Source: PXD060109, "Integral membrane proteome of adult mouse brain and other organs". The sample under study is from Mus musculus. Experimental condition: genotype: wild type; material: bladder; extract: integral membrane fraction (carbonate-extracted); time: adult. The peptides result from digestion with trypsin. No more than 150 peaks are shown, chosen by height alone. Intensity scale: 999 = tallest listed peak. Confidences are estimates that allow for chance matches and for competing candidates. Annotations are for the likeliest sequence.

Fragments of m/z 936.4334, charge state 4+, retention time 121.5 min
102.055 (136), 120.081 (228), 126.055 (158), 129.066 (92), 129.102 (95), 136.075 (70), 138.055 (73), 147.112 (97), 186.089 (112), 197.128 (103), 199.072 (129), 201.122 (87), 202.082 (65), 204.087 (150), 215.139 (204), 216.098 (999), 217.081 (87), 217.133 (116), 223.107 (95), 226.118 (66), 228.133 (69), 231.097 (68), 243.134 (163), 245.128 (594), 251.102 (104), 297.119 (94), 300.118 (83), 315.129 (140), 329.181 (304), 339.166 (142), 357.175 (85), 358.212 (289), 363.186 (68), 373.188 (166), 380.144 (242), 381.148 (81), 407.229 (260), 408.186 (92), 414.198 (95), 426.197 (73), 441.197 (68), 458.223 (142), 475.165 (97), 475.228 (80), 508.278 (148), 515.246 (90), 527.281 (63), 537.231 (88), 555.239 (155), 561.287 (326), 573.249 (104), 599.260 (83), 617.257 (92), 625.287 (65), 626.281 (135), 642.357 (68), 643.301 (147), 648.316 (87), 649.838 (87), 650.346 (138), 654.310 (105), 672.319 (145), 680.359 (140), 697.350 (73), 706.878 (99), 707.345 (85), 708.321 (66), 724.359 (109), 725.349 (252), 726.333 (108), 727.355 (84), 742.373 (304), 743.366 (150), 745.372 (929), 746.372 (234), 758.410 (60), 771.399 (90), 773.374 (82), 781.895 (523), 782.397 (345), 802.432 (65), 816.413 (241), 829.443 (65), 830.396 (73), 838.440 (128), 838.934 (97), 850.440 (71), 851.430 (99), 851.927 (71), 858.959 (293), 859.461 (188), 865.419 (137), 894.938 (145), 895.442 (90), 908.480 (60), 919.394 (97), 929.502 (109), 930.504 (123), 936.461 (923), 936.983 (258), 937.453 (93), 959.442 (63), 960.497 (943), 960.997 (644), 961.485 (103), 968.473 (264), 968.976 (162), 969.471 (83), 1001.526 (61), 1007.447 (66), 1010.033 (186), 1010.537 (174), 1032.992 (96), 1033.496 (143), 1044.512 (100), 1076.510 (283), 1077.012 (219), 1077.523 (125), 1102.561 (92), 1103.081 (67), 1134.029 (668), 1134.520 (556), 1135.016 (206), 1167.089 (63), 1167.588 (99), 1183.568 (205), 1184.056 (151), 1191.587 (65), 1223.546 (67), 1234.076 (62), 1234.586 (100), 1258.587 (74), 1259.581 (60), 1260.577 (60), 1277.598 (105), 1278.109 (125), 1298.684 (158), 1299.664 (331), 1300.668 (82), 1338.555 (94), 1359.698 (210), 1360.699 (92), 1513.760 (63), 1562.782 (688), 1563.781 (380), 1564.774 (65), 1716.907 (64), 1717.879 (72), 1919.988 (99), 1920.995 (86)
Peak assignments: 147.112 y1 +K | 363.186 y3 +SE | 561.287 y5 +PT | 648.316 y6 +S | 745.372 y7 +P | 373.188 y7++ | 816.413 y8 +A | 929.502 y9 +L | 1044.512 y10 +D | 773.374 y14++ | 851.430 y15++ +R | 894.938 y16++ +S | 968.473 y17++ +F | 1032.992 y18++ +E | 1076.510 y19++ +S | 1134.029 y20++ +D | 1183.568 y21++ +V | 1234.076 y22++ +T | 1277.598 y23++ +S | 243.134 b2 +EL | 357.175 b3 +N | 573.249 b5 +SE | 672.319 b6 +V | 743.366 b7 +A | 830.396 b8 +S | 959.442 b9 +E | 129.102 y1-H2O | 727.355 y7-H2O | 339.166 b3-H2O | 426.197 b4-H2O | 555.239 b5-H2O | 654.310 b6-H2O | 725.349 b7-H2O | 726.333 b7-NH3 | 102.055 a1 | 215.139 a2 | 329.181 a3 | 617.257 internal-PQFED | 120.081 imm F | 746.372 y7 13C | 851.927 y15++ 13C | 895.442 y16++ 13C | 930.504 y9 13C | 968.976 y17++ 13C | 969.471 y17++ 13C2 | 1033.496 y18++ 13C | 1077.012 y19++ 13C | 1077.523 y19++ 13C2 | 1234.586 y22++ 13C | 1278.109 y23++ 13C
Likeliest peptide: ELNSEVASETESTVDSEFSRPQFEDLAPSPTSEK (confidence 99%)
Calculated monoisotopic mass: 3741.7017 Da
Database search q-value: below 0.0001
Measured neutral mass: 3741.704 Da
Order not shown by the fragments: E1-L2, S4-E5, T10-E11, P21-E24, P30-T31, S32-E33